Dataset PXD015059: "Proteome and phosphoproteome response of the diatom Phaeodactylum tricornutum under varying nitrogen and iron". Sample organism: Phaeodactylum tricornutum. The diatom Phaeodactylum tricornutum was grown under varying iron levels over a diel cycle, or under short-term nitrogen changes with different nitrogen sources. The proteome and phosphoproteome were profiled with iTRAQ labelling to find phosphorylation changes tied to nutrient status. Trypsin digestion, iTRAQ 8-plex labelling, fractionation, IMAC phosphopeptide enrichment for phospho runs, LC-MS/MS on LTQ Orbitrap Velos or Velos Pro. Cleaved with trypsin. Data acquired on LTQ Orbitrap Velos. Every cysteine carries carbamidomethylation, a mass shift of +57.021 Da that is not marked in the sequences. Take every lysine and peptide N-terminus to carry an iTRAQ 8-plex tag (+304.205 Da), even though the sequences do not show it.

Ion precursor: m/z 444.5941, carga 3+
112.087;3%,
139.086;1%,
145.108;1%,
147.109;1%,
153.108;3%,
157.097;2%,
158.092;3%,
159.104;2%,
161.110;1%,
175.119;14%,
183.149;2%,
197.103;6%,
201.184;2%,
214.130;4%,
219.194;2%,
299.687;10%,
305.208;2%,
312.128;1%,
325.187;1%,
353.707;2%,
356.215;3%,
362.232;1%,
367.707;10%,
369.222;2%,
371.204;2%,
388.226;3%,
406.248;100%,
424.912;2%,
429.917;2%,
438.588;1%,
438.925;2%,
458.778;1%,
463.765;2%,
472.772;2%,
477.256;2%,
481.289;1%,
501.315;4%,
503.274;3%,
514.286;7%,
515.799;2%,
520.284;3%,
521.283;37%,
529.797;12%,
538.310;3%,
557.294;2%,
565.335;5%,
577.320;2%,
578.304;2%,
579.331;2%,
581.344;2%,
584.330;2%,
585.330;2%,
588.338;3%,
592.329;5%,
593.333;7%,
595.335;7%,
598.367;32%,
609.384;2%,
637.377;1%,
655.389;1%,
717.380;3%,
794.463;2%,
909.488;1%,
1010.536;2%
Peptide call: TDGRPLNVR
Reliability: 99%
Lower-ranked matches: none found
Mods: only the fixed ones | Formula: C49[13C]7H98N19[15N]O17 | Calculated mass: 1330.7624 Da | Intensity explained: 73% | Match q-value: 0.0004 | From protein: Uncharacterized protein (PTTT1_LOCUS37588, A0A8J9X4X0) | Measured neutral mass: 1330.760 Da | Order taken from the database: none
Labelled peaks: 112.087 [immonium R-NH3] | 158.092 [y1-NH3] | 175.119 [y1] | 214.130 [internal GR] | 299.687 [y5^2+] | 325.187 [internal PLN] | 367.707 [b4^2+] | 369.222 [y6-NH3^2+] | 371.204 [y3-NH3] | 388.226 [y3] | 406.248 [y7^2+] | 438.588 [prec-H2O^3+] | 438.925 [prec-NH3^3+] | 463.765 [y8^2+] | 472.772 [b6^2+] | 481.289 [internal RPLN] | 501.315 [y4] | 503.274 [b2-H2O] | 521.283 [b2] | 529.797 [b7^2+] | 578.304 [b3] | 579.331 [b8^2+] | 581.344 [y5-NH3] | 598.367 [y5] | 717.380 [b4-NH3] | 794.463 [y7-NH3] | 909.488 [y8-NH3]